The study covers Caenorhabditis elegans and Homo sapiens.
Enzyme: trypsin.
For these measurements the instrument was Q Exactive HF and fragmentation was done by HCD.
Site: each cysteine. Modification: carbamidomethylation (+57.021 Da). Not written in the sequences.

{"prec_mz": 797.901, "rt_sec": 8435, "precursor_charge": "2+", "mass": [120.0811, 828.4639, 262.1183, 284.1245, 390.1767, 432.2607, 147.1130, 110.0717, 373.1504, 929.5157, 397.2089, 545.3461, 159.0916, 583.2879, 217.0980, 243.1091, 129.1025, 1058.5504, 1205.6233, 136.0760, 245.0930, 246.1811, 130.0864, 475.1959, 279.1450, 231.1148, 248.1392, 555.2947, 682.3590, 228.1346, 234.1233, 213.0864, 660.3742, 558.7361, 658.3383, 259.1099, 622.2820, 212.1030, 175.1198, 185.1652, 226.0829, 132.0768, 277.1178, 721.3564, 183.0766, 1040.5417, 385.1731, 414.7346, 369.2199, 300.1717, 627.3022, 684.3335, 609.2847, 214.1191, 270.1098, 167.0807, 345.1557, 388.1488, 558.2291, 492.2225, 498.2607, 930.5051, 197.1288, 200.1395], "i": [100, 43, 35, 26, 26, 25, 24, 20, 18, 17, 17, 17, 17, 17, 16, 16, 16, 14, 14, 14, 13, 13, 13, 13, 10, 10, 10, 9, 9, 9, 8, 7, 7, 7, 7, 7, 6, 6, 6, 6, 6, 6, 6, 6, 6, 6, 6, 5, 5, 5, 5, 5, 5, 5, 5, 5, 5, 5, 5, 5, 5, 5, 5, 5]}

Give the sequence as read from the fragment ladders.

With a charge of 2+, the precursor at m/z 797.901 amounts to 1593.787 Da as a neutral molecule.

Reading the y ions from the C-terminus, with water plus a proton (19.018) as the start:
y1 147.1130: +128.0952 = K
y2 246.1811: +99.0681 = V
y3 432.2607: +186.0796 = W
y4 545.3461: +113.0854 = L/I
y5 660.3742: +115.0281 = D
y7 828.4639: +168.0897 = a gap that could be A + P
y8 929.5157: +101.0518 = T
y9 1058.5504: +129.0347 = E
y10 1205.6233: +147.0729 = F
MH+ minus the last y ion: 389.17 = residues left unassigned

b-ion ladder, read starting at the N-terminus, from a single proton (1.007):
b2 262.1183: +261.1110 = a gap that could be F + N
b3 390.1767: +128.0584 = Q

Reading, N- to C-terminus: {261.1110}QFET{168.0897}DLWVK (unresolved stretches are given as masses). I and L are not distinguished.

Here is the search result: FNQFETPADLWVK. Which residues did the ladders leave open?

The gap of 261.1110 is FN, calculated 261.111.
The gap of 168.0897 is PA, calculated 168.090.
Total: 1593.783 Da calculated, 1593.787 Da from the precursor.

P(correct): 99%
Annotation:
mz,ion
147.1130,y1
246.1811,y2
432.2607,y3
545.3461,y4
660.3742,y5
828.4639,y7
414.7346,y7²⁺
929.5157,y8
1058.5504,y9
1205.6233,y10
262.1183,b2
390.1767,b3
129.1025,y1-H2O
130.0864,y1-NH3
1040.5417,y9-H2O
658.3383,y11-H2O²⁺
245.0930,b2-NH3
373.1504,b3-NH3
234.1233,a2
243.1091,internal NQ
259.1099,internal FE-H2O
277.1178,internal FE
284.1245,internal PAD
300.1717,internal LW
385.1731,internal TPAD
397.2089,internal PADL
583.2879,internal PADLW
682.3590,internal PADLWV
120.0811,immonium F
159.0916,immonium W